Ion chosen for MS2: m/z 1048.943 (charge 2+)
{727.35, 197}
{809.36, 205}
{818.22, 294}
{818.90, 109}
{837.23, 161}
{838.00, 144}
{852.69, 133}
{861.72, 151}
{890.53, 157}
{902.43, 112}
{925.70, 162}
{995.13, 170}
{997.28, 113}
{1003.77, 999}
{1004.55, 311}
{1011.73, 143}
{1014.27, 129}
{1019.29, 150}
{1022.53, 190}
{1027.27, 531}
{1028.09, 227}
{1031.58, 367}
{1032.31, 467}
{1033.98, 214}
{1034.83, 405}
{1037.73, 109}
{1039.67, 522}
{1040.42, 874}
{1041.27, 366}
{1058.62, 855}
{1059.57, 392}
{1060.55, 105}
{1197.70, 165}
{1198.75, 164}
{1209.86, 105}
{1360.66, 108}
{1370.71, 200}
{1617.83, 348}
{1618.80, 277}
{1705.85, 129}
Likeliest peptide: SC(+57.02)QSPC(+57.02)YRPAYGSTFC(+57.02)R, probability 0.90
Modifications: carbamidomethylation on C2, carbamidomethylation on C6 and carbamidomethylation on C16
Theoretical neutral mass: 2095.8663 Da
Bond coverage: 6 of 16
Protein match: Keratin-associated protein 13-2 (KRTAP13-2, Q52LG2)
Residues: 156-172
Observed mass: 2095.871 Da
Stretches of unproven order: S1-C2, P5-R8, P9-A10, G12-R17
Peak labels: 727.35: y6, 818.22: y13 2+, 852.69: y14-H2O 2+, 861.72: y14 2+, 890.53: y7, 925.70: y15 2+, 1022.53: b8-NH3, 1039.67: b8, 1040.42: parent-H2O 2+, 1058.62: y9, 1059.57: y9 13C, 1197.70: y10-NH3, 1360.66: y11-NH3, 1370.71: b11

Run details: Sample species: Homo sapiens. Experimental condition: strain: HEK293T; material: nuclear extract; extract: Strep-Tactin pull-down. enzyme=trypsin. Instrument: Orbitrap Fusion Lumos, CID. Fragment tolerance: 0.5 m/z.